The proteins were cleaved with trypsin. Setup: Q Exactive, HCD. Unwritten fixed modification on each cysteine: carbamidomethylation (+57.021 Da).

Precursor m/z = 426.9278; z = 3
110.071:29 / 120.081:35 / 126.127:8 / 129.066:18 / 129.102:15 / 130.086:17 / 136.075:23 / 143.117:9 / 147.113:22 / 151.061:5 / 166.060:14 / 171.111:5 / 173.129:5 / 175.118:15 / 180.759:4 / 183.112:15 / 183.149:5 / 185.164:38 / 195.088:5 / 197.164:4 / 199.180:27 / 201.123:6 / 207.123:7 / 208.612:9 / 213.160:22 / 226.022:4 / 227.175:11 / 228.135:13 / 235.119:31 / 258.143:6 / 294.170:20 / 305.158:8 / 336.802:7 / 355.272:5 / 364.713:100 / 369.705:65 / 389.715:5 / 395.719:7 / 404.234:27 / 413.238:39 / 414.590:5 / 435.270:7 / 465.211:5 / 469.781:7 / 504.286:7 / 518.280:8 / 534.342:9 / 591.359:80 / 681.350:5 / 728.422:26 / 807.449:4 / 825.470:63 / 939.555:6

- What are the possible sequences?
  GAVILPHGVLFR [0.99]

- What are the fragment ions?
  110.071: H immonium
120.081: F immonium
129.066: b2
143.117: int. AV-CO
171.111: int. AV
175.118: y1
185.164: int. VI-CO
195.088: int. HG
199.180: int. IL-CO
207.123: int. PH-CO
213.160: int. VI
227.175: int. IL
228.135: b3
235.119: int. PH
305.158: y2-NH3
364.713: y6(2+)
413.238: y7(2+)
435.270: y3
469.781: y8(2+)
534.342: y4
591.359: y5
728.422: y6
825.470: y7

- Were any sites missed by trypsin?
  The peptide contains none.

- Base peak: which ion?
  The m/z 364.713 peak is y6(2+), meaning the last 6 residues (HGVLFR), charge 2+.

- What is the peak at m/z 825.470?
  The signal at m/z 825.470 corresponds to y7, namely the last 7 residues (PHGVLFR), charge 1+.

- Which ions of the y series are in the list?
  y1, y3, y4, y5, y6, y7 and y8.